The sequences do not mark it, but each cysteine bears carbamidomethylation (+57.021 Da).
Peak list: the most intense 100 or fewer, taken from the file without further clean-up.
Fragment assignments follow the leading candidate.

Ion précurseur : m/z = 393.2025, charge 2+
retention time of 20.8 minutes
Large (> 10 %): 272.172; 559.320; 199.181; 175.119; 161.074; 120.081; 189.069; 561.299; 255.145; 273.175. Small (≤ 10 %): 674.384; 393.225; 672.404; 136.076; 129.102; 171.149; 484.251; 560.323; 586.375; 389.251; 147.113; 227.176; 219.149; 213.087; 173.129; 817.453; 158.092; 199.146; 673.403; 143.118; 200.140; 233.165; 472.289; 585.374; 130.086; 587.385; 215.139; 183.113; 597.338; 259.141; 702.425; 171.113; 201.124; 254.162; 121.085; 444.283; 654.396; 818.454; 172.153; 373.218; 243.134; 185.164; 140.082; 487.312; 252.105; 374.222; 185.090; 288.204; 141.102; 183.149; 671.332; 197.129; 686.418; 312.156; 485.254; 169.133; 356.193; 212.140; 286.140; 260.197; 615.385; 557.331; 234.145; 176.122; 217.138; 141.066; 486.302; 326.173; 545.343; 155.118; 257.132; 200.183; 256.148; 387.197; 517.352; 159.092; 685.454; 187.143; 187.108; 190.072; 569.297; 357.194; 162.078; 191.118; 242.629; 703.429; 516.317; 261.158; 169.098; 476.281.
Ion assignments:
175.12 → y1
272.17 → y2
387.20 → y3
484.25 → y4
242.63 → y4²⁺
597.34 → y5
189.07 → b2
158.09 → y1-NH3
254.16 → y2-H2O
255.15 → y2-NH3
161.07 → a2
185.09 → int(PD-CO)
213.09 → int(PD)
326.17 → int(LPD)
162.08 → a2 13C
176.12 → y1 13C
190.07 → b2 13C
256.15 → y2-NH3 13C
273.18 → y2 13C
485.25 → y4 13C
Top candidate: GMLPDPR
Confidence: 85%
Modified residues: none
Calculated monoisotopic mass: 784.3902 Da
Intensity explained: 44%
Precursor neutral mass: 784.390 Da

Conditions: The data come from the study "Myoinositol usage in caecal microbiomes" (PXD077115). The sample was prepared from Gallus gallus. Sample conditions: material: enrichment culture cell pellet from caecal digesta; treatment: 13C-labelled myo-inositol, 1 mM; dose: 1 mM; time: 8 hour incubation; medium: anaerobic minimal medium, 39 °C. Protease used: trypsin. The fragmentation method was HCD, and the measurements were made on Q Exactive HF.